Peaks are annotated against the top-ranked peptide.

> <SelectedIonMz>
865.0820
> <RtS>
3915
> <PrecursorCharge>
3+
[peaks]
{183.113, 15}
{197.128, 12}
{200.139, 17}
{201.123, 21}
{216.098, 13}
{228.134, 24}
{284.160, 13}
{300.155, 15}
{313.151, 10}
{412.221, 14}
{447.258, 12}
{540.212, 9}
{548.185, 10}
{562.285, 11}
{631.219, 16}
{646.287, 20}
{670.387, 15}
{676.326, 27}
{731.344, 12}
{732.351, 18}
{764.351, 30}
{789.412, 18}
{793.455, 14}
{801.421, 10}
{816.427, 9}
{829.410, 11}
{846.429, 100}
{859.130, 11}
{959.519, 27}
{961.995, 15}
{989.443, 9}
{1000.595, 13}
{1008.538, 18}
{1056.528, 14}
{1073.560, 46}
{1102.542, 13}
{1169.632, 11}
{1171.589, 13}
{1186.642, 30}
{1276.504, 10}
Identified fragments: y4+ 447.258, y5+ 562.285, y6+ 676.326, y7+ 789.412, y8+ 846.429, y9+ 959.519, y10+ 1073.560, y11+ 1186.642, b3+ 216.098, b4+ 313.151, b5+ 412.221, b7+ 646.287, y8-NH3+ 829.410, y10-NH3+ 1056.528, y11-NH3+ 1169.632, b13-H2O+ 1276.504, internal PV 197.128, internal LN-CO 200.139, internal LN 228.134, internal PVS 284.160, internal PGMM[+15.9949]D 548.185
Sequences that fit:
1. SGAPVSM[+15.9949]PGMM[+15.9949]DTILNLGLNDNSVK - toss-up
2. SGAPVSM[+15.9949]PGM[+15.9949]MDTILNLGLNDNSVK - toss-up
Measured neutral mass: 2592.224 Da

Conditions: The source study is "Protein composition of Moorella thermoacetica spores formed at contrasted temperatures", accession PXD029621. The sample was sourced from Moorella thermoacetica ATCC 39073. The sample: strain: ATCC 39073; material: spores; treatment: sporulation at 55 °C; medium: meat liver agar; extract: total spore protein extract. Protein digestion was performed with trypsin. Which instrument and fragmentation? Exactive Plus and HCD.